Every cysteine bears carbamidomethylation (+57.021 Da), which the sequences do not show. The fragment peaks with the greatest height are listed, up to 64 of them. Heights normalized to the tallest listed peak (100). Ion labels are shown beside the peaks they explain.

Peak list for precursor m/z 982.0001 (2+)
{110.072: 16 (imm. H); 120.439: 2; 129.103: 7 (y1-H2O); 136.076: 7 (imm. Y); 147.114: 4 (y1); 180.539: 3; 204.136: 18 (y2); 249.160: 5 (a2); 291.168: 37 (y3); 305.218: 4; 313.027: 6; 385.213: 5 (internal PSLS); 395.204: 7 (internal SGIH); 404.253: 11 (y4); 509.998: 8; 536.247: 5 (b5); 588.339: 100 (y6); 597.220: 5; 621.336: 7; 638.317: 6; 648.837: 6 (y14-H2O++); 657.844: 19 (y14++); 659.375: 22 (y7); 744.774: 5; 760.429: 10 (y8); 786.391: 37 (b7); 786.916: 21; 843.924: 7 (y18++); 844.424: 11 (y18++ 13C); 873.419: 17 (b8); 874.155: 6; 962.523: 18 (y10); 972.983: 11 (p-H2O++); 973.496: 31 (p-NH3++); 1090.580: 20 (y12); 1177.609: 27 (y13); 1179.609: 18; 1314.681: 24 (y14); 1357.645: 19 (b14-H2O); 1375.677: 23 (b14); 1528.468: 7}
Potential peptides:
1. YLDSGIHSGATTTAPSLSGK: firm, 99%
PTMs: none; Chemical formula: C84H135N23O31; Precursor error: +8.3 ppm; Intensity explained: 84%; Cleavages seen: 13 of 19; From protein: Catenin beta-1 (CTNNB1, P35222); Location: 30-49; Protein's organism: Homo sapiens; Observed mass: 1961.986 Da; Order not shown by the fragments: Y1-L2, D3-G5, G9-A10, P15-S16

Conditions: Source organism: Homo sapiens. Fragmentation type: HCD.